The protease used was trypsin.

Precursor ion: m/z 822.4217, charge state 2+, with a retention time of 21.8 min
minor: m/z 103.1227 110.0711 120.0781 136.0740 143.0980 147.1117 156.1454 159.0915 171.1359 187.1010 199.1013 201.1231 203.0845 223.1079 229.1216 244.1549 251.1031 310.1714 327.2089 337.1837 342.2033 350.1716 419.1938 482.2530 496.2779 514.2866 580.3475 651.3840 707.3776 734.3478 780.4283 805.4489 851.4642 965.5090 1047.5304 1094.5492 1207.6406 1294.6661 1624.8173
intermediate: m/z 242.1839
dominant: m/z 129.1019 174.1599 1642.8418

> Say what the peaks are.
147.11 y1; 580.35 y6; 651.38 y7; 780.43 y8; 851.46 y9; 965.51 y10; 1094.55 y11; 1207.64 y12; 1294.67 y13; 251.10 b2; 350.17 b3; 129.10 y1-H2O; 419.19 b4-H2O; 223.11 a2; 136.07 Imm-Y

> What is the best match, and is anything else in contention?
SYVSLENAEAPAPAPK
Est. probability: 90%

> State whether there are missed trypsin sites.
No missed sites.

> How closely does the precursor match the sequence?
By calculation the m/z is 822.4174, which means an error of +5.2 ppm.

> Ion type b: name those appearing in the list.
b2 and b3.

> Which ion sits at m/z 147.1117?
m/z 147.1117 is due to y1, that is, the last residue (K), charge 1+.